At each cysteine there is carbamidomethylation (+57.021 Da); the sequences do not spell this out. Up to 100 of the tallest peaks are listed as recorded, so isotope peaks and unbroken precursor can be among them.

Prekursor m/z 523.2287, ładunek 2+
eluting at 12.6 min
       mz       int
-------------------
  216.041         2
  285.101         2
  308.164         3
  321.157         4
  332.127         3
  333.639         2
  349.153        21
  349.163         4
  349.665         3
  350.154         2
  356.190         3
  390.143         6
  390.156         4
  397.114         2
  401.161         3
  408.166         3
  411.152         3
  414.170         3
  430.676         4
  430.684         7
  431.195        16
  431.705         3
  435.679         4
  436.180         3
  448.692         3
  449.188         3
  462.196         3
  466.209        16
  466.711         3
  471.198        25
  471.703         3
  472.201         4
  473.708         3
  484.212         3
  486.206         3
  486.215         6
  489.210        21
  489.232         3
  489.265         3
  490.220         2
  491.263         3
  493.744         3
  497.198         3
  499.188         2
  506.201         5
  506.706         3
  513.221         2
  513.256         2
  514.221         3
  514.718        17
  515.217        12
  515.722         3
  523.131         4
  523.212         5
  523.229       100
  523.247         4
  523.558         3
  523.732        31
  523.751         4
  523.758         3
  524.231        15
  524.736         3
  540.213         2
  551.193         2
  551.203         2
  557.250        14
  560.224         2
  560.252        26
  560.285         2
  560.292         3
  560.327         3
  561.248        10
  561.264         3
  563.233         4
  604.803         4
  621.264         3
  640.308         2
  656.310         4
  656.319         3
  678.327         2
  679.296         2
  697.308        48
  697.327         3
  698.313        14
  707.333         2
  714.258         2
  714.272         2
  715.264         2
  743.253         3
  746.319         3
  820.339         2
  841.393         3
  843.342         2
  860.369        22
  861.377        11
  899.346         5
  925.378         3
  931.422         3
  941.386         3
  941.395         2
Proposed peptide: NAYHAVY(ph)K [99%]
Modified residues: phosphorylation on Y7
Chemical formula: C45H65N12O15P
Calculated monoisotopic mass: 1044.4430 Da
Error: -0.1 ppm
Backbone bonds with an ion: 7 of 7
Precursor neutral mass: 1044.443 Da
Residues whose order the peaks leave open: none
Peaks accounted for: 390.143 y2; 489.210 y3; 560.252 y4; 697.308 y5; 349.163 y5(2+); 860.369 y6; 430.684 y6(2+); 931.422 y7; 466.209 y7(2+); 349.153 b3; 486.206 b4; 557.250 b5; 656.319 b6; 899.346 b7; 471.198 y3-H2O; 843.342 y6-NH3; 332.127 b3-NH3; 540.213 b5-NH3; 321.157 a3; 514.221 precursor-H2O(2+); 514.718 precursor-NH3(2+); 523.229 precursor(2+); 551.203 HAVY(ph) internal; 216.041 imm Y(ph); 349.665 y5(2+) isotope; 350.154 b3 isotope; 466.711 y7(2+) isotope; 472.201 y3-H2O isotope; 515.217 precursor-NH3(2+) isotope; 515.722 precursor-NH3(2+) 2nd isotope; 523.732 precursor(2+) isotope; 524.231 precursor(2+) 2nd isotope; 524.736 precursor(2+) 3rd isotope; 698.313 y5 isotope; 861.377 y6 isotope

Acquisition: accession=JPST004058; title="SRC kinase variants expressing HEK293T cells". Sample organism: Homo sapiens. Conditions of this sample: strain: HEK293T; material: cell lysate; extract: TiO2 phosphopeptide enrichment. Proteins were cut into peptides with trypsin.